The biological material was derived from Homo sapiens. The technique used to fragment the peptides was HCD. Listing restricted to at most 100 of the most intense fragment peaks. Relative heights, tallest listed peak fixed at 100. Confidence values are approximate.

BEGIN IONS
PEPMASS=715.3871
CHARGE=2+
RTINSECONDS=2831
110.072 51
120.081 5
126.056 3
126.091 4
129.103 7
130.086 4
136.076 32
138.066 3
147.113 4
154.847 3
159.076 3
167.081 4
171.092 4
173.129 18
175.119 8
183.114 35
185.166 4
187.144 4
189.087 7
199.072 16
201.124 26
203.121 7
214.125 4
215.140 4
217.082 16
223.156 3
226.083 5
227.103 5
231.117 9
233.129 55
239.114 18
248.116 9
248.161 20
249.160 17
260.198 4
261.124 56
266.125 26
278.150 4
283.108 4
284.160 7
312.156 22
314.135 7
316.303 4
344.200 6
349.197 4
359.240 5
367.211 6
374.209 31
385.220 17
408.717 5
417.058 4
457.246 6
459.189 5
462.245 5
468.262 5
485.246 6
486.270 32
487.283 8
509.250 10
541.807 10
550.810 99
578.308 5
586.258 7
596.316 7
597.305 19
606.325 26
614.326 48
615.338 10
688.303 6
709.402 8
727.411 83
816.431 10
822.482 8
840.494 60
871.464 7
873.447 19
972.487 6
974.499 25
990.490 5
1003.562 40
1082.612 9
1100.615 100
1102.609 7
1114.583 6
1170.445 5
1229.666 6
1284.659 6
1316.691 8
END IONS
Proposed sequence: ISEPYIIQTHTK (confident)
Elemental formula: C65H104N16O20
Precursor error: -1.1 ppm
Matched intensity: 76%
Bonds covered: 11 of 11
Protein's organism: Homo sapiens
Observed mass: 1428.760 Da
Residues whose order the peaks leave open: none
Fragment assignments: 110.07 (imm. H), 129.10 (y1-18), 130.09 (y1-17), 136.08 (imm. Y), 147.11 (y1), 173.13 (a2), 183.11 (b2-18), 189.09 (SE-28 internal), 199.07 (SE-18 internal), 201.12 (b2), 217.08 (SE internal), 227.10 (EP internal), 233.13 (PY-28 internal), 239.11 (TH internal), 248.16 (y2), 261.12 (PY internal), 312.16 (b3-18), 314.14 (SEP internal), 367.21 (y3-18), 374.21 (PYI internal), 385.22 (y3), 468.26 (y4-18), 486.27 (y4), 541.81 (y9-18^2), 550.81 (y9^2), 596.32 (y5-18), 597.31 (y5-17), 606.33 (y10-18^2), 614.33 (y5), 615.34 (y10^2), 709.40 (y6-18), 727.41 (y6), 822.48 (y7-18), 840.49 (y7), 1003.56 (y8), 1082.61 (y9-18), 1100.62 (y9), 1229.67 (y10), 1316.69 (y11)